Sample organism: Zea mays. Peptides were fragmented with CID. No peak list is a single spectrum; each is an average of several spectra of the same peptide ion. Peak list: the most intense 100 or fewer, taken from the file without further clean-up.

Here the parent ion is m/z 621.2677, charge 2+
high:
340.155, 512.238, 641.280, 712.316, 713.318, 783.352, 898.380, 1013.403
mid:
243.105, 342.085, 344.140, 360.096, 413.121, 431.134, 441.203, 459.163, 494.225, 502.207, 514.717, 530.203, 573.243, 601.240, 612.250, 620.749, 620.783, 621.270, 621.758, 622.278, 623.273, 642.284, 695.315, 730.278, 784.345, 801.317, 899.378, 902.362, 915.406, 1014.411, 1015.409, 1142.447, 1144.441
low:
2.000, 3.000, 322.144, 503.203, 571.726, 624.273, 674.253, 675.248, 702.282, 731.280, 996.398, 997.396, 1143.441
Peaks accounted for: 243.105 is y2+ +SH; 340.155 is y3+ +P; 441.203 is y4+ +T; 512.238 is y5+ +A; 641.280 is y6+ +E; 712.316 is y7+ +A; 783.352 is y8+ +A; 898.380 is y9+ +D; 1013.403 is y10+ +D; 1142.447 is y11+ +E; 571.726 is y11++; 344.140 is b3+ +VED; 459.163 is b4+ +D; 530.203 is b5+ +A; 601.240 is b6+ +A; 730.278 is b7+ +E; 801.317 is b8+ +A; 902.362 is b9+ +T; 322.144 is y3-H2O+; 494.225 is y5-H2O+; 623.273 is y6-H2O+; 502.207 is a5+; 573.243 is a6+; 702.282 is a7+; 612.250 is parent-H2O++; 342.085 is int EDD-H2O; 360.096 is int EDD; 431.134 is int EDDA; 503.203 is a5+ isotope; 624.273 is y6-H2O+ isotope; 642.284 is y6+ isotope; 713.318 is y7+ isotope; 731.280 is b7+ isotope; 784.345 is y8+ isotope; 899.378 is y9+ isotope; 1014.411 is y10+ isotope; 1015.409 is y10+ 2nd isotope; 1143.441 is y11+ isotope
Best match: VEDDAAEATPSH
Assignment confidence: secure, 99%
Bonds covered: 10 of 11